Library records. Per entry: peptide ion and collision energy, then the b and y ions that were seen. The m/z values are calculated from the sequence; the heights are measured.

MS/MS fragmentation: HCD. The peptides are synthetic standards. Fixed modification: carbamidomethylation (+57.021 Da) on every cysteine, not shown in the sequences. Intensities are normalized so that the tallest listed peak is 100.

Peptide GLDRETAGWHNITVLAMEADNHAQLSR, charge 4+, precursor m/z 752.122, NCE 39
171.113 5 b2
175.119 27 y1
262.151 19 y2
356.198 22 y6++
375.235 20 y3
413.220 10 y7++
442.241 4 b4
470.733 7 y8++
493.738 3 b9++
503.294 43 y4
506.252 5 y9++
562.268 53 b10++
570.773 6 y10++
571.283 9 b5
574.331 86 y5
619.289 100 b11++
636.294 10 y11++
671.812 8 y12++
672.331 11 b6
675.831 27 b12++
711.390 27 y6
726.355 22 b13++
728.354 8 y13++
743.368 11 b7
775.889 15 b14++
800.390 43 b8
825.433 40 y7
828.412 3 y15++
832.431 11 b15++
867.950 9 b16++
940.460 20 y8
986.469 70 b9
1011.497 27 y9
1123.528 16 b10
1140.539 23 y10
1271.580 19 y11
1342.617 21 y12
1455.701 11 y13
1554.769 3 y14

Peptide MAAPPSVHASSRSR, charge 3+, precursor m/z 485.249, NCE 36
175.119 25 y1
203.085 31 b2
274.122 11 b3
400.710 11 y7++
450.244 7 y8++
493.760 15 y9++
542.286 100 y10++
590.813 70 y11++
592.316 7 y5
626.331 29 y12++
661.850 21 y13++
663.353 8 y6
800.412 8 y7
986.513 2 y9
1083.565 3 y10

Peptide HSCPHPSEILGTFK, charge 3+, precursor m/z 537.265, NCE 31
147.113 83 y1
225.098 14 b2
294.181 21 y2
310.124 14 b5++
385.129 14 b3
452.250 23 y4
466.688 59 b8++
496.277 100 y9++
523.230 22 b9++
565.334 22 y5
579.772 16 b10++
608.282 12 b11++
613.332 13 y11++
619.241 92 b5
678.419 17 y6
736.864 46 y13++
807.461 41 y7
894.493 65 y8
991.546 94 y9

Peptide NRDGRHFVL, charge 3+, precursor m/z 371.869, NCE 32
132.102 21 y1
231.170 2 y2
271.151 11 b2
300.154 38 b5++
368.684 100 b6++
386.178 24 b3
442.218 52 b7++
491.752 5 b8++
599.301 33 b5
736.360 2 b6

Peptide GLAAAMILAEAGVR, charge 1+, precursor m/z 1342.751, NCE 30
175.119 55 y1
331.209 16 y3
384.224 13 b5
402.246 100 y4
515.265 45 b6
531.289 8 y5
628.349 52 b7
741.433 26 b8
812.470 16 b9
941.512 16 b10

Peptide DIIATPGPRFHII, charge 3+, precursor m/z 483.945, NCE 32
132.102 4 y1
229.118 41 b2
245.186 16 y2
342.202 5 b3
343.211 1 y5++
382.245 2 y3
391.737 1 y6++
413.239 1 b4
420.248 2 y7++
468.774 100 y8++
514.287 1 b5
519.298 32 y9++
529.313 1 y4
554.817 21 y10++
611.359 19 y11++
765.414 1 b8
782.467 4 y6
839.489 7 y7
936.541 41 y8
1037.589 4 y9
1108.626 3 y10

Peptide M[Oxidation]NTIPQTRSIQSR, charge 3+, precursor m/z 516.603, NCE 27
175.119 1 y1
262.086 14 b2
363.133 5 b3
424.241 1 y7++
476.217 9 b4
488.270 2 y8++
536.797 100 y9++
590.326 1 y5
593.339 27 y10++
643.862 44 y11++
700.884 16 y12++

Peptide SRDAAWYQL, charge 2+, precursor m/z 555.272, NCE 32
132.102 10 y1
244.140 3 b2
260.160 8 y2
344.164 4 b6++
359.167 3 b3
423.224 2 y3
425.696 4 b7++
430.204 4 b4
489.725 1 b8++
501.242 33 b5
687.321 100 b6
850.384 44 b7
866.404 1 y7
978.443 12 b8

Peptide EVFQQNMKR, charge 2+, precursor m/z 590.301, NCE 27
175.119 25 y1
229.118 35 b2
434.254 6 y3
476.245 100 y7++
525.779 8 y8++
548.297 14 y4
676.356 45 y5
804.414 31 y6
951.483 52 y7

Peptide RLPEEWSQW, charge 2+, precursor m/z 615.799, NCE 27
205.097 46 y1
270.192 18 b2
313.169 2 b5++
333.156 11 y2
406.208 7 b6++
420.188 6 y3
449.725 6 b7++
496.288 10 b4
513.754 3 b8++
625.330 47 b5
811.410 58 b6
898.442 45 b7
961.405 6 y7
1026.500 100 b8

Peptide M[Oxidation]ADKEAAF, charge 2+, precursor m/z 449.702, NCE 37
166.086 100 y1
219.080 9 b2
237.123 15 y2
296.126 2 b5++
331.644 1 b6++
334.107 6 b3
462.202 2 b4
565.298 2 y5
591.244 8 b5
662.281 11 b6
680.325 2 y6
733.319 2 b7
751.362 2 y7

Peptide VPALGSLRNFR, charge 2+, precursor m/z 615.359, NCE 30
175.119 29 y1
197.128 16 b2
268.166 19 b3
322.187 4 y2
381.250 6 b4
425.238 3 y7++
436.230 8 y3
438.271 2 b5
481.780 3 y8++
517.299 7 y9++
565.825 100 y10++
705.415 2 y5
792.448 2 y6
794.488 3 b8
849.469 10 y7
908.531 3 b9
962.553 2 y8
1033.590 9 y9
1055.600 13 b10